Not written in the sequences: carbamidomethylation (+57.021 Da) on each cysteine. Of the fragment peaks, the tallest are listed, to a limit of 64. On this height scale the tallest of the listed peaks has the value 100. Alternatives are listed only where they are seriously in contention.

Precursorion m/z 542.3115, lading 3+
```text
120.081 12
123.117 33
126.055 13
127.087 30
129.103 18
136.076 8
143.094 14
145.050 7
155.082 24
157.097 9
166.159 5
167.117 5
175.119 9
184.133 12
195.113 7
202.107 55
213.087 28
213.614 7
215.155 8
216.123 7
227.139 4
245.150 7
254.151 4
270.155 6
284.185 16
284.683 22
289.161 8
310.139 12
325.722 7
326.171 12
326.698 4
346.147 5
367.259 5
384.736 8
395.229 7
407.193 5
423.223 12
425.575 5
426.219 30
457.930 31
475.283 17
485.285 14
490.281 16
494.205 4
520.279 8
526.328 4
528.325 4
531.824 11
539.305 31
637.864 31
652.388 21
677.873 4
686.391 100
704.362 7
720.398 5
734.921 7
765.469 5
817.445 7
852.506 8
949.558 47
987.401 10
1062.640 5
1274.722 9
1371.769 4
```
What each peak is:
| m/z | ion |
|---|---|
| 175.119 | y1 +R |
| 289.161 | y2 +N |
| 426.219 | y3 +H |
| 213.614 | y3^2+ |
| 539.305 | y4 +L |
| 270.155 | y4^2+ |
| 652.388 | y5 +L |
| 326.698 | y5^2+ |
| 765.469 | y6 +L |
| 852.506 | y7 +S |
| 949.558 | y8 +P |
| 475.283 | y8^2+ |
| 1062.640 | y9 +L |
| 531.824 | y9^2+ |
| 1274.722 | y11 +PD |
| 637.864 | y11^2+ |
| 1371.769 | y12 +P |
| 686.391 | y12^2+ |
| 457.930 | y12^3+ |
| 734.921 | y13^2+ +P |
| 490.281 | y13^3+ |
| 157.097 | b2 +VG |
| 254.151 | b3 +P |
| 677.873 | y12-NH3^2+ |
| 129.103 | a2 |
| 127.087 | int(GP-CO) |
| 155.082 | int(GP) |
| 167.117 | int(PP-CO) |
| 195.113 | int(PP) |
| 213.087 | int(PD) |
| 310.139 | int(PPD) |
| 326.171 | int(PDL) |
| 407.193 | int(PPPD) |
| 423.223 | int(PPDL) |
| 520.279 | int(PPPDL) |
Putative peptide: VGPPPDLPSLLLHNR [99%]
Mods: none
Monoisotopic mass: 1623.9097 Da
Precursor error: +1.8 ppm
Measured neutral mass: 1623.913 Da

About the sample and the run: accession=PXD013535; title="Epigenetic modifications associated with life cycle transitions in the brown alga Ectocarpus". Derived from Ectocarpus siliculosus. Sample details: strain: Ec32; material: histones from isolated nuclei; extract: acid-extracted histones, SDS-PAGE gel band, protease digest. For digestion, trypsin was used. The spectra come from Q Exactive HF-X, and fragmentation was by HCD.